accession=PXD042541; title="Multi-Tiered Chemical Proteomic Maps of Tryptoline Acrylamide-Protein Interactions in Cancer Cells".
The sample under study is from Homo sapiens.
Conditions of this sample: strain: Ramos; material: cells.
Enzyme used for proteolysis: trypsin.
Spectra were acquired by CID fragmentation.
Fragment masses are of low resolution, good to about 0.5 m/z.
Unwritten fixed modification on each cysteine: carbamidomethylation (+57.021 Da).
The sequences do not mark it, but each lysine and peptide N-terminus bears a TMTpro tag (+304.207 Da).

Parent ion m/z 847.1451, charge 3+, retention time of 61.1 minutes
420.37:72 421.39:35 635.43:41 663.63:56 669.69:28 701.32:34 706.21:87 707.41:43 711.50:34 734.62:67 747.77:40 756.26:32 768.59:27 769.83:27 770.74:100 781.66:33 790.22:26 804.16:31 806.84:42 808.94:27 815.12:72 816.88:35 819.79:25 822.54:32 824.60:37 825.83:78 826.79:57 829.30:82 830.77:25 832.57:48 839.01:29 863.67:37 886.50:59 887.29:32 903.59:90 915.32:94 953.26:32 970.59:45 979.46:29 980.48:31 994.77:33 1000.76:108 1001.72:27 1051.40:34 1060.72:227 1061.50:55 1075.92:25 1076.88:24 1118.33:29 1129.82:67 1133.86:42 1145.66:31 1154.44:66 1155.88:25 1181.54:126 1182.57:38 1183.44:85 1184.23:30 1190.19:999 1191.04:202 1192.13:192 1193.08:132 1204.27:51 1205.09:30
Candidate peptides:
* DYQGPLKEHEVTIFVR	secure
Modifications: only the fixed ones
Formula: C104[13C]14H185N25[15N]4O32
Error: +1.7 ppm
Share of listed intensity explained: 25%
Backbone bonds with an ion: 11 of 15
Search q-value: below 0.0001
Protein: ATP-citrate synthase (ACLY, P53396)
Location: 363-378
Species: Homo sapiens
Measured neutral mass: 2538.413 Da
Order not fixed by the main ion series: Y2-Q3, P5-L6, T12-F14
What each peak is: b1 420.37, y5 635.43, b7++ 706.21, b3 711.50, y6 734.62, b4 768.59, b8++ 770.74, y10++ 781.66, y11-H2O++ 829.30, y7 863.67, b10++ 903.59, y13++ 915.32, b11++ 953.26, y8 1000.76, y8 iso1 1001.72, y9 1129.82, b14++ 1133.86, b15++ 1183.44